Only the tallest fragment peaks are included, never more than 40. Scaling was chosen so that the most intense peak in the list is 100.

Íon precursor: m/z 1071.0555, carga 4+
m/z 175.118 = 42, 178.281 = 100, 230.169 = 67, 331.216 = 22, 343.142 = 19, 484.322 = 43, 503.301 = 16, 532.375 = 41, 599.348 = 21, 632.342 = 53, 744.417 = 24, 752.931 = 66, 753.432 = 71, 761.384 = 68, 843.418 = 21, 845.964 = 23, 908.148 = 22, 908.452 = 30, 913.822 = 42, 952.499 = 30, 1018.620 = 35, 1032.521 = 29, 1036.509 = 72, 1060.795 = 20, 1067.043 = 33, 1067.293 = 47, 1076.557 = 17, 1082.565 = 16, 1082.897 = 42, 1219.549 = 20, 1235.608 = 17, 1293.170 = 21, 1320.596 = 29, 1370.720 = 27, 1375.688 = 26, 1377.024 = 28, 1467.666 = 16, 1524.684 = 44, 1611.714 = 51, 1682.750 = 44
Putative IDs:
1) (tmt)-TTAEEFQPFFNEK(tmt)TFGAGEADC(cam)GLRPLFEK(tmt)R via the M+1 peak: 0.65
2) (tmt)-TTAEEFQPFFN(deam)EK(tmt)TFGAGEADC(cam)GLRPLFEK(tmt)R: 0.20
Either deamidation, or the instrument picked a heavier isotope.
Protein match: Prothrombin (F2, A0A8C0SEK6) | Precursor neutral mass: 4280.193 Da (M+1 peak)
Explained peaks for the first candidate: 175.12 is y1, 230.17 is tag ion, 331.22 is b1, 503.30 is b3, 532.38 is y2, 632.34 is b4, 744.42 is y10-NH3++, 752.93 is y10++, 753.43 is y10++ iso1, 761.38 is b5, 845.96 is y12++, 908.45 is b6, 913.82 is y20+++, 1018.62 is y6, 1036.51 is b7, 1076.56 is y17++

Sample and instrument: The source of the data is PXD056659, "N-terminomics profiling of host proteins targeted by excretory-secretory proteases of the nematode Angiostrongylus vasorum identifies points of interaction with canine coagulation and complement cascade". Organisms in this study: Canis lupus familiaris and Angiostrongylus vasorum. Sample conditions: material: serum; health: healthy; tmt channels: Angiostrongylus vasorum ESP-treated and PBS control, 5 dogs each; extract: post-polymer N-terminal peptides (TAILS). Proteins were digested with trypsin. Setup: Orbitrap Fusion Lumos, HCD.